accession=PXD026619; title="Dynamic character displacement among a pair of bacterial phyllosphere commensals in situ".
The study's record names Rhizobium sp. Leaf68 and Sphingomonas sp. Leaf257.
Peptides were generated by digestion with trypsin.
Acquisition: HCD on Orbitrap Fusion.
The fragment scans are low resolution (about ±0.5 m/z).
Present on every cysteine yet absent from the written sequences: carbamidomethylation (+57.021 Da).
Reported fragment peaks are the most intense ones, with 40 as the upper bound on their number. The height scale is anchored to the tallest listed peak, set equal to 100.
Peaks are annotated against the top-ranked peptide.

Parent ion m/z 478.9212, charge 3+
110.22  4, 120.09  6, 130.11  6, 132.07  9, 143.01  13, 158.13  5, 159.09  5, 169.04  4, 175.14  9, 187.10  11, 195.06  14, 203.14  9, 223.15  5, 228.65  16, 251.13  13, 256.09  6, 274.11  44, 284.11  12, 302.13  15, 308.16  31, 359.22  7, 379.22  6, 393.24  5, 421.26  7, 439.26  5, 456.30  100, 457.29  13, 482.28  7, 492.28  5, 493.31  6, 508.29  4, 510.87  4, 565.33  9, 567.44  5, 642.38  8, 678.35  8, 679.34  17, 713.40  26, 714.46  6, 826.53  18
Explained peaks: 175.14 y1; 359.22 y3; 456.30 y4; 228.65 y4++; 642.38 y6; 713.40 y7; 826.53 y8; 482.28 y9++; 510.87 y10++; 567.44 y11++; 302.13 b2; 158.13 y1-NH3; 439.26 y4-NH3; 284.11 b2-H2O; 565.33 b11-H2O++; 274.11 a2; 110.22 H immonium; 159.09 W immonium; 457.29 y4 iso1; 714.46 y7 iso1
Assignment: DWLGHLAADPAIR, confident, 99%
Modified residues: none
Formula: C65H99N19O18
Theoretical neutral mass: 1433.7415 Da
Explained intensity: 63%
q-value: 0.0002
Measured neutral mass: 1433.742 Da
Order not fixed by the main ion series: D1-W2, A8-D9, A11-I12